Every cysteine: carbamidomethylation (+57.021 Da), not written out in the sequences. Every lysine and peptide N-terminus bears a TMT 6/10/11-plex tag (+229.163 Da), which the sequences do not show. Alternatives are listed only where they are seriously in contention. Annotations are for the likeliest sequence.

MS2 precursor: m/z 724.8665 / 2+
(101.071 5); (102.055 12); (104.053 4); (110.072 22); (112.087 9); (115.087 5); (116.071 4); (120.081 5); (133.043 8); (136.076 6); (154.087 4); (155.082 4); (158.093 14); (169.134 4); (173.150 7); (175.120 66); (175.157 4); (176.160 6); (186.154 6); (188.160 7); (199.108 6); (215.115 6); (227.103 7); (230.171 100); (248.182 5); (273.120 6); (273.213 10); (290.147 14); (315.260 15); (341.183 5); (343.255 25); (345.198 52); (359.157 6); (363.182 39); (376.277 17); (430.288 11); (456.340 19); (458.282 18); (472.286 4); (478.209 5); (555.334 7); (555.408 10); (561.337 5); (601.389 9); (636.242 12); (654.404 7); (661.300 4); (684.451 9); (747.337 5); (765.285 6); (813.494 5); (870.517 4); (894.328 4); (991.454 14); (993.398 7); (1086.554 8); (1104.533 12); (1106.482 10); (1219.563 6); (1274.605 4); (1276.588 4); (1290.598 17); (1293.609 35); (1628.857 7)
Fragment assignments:
230.17,intact tag
175.12,y(1)
345.20,b(1)
363.18,y(3)
458.28,b(2)
991.45,y(9)
158.09,y(1)-NH3
102.06,immonium E
1104.53,y(10)
430.29,a(2)
112.09,immonium R-NH3
1086.55,b(8)
555.33,b(3)
654.40,b(4)
215.12,y(2)-NH3
478.21,y(4)
104.05,immonium M
Proposed peptide: DLPVTSEDMGR
Estimated probability: 95%
Other possibilities: nothing close
PTMs: only the fixed ones
Matched intensity: 49%
Bonds covered: 7 of 10
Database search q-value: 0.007
Organism: Homo sapiens
Residues whose order the peaks leave open: T5-E7, M9-G10
Further peaks fit a co-eluting peptide: LLVEEGCEDR [z=2] - y(2) 290.15, b(2) 456.34, b(3) 555.41, y(5) 636.24, b(4) 684.45, y(6) 765.29, b(5) 813.49, b(6) 870.52, y(7) 894.33, y(8) 993.40, y(9) 1106.48

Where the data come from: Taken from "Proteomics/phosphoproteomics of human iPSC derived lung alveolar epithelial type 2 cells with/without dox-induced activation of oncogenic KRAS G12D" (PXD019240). Organism: Homo sapiens. The peptides come from proteins digested with trypsin. Mass spectrometer: Q Exactive HF-X. The peak lists were processed by MaxQuant, which moves fragments of known charge to their 1+ m/z.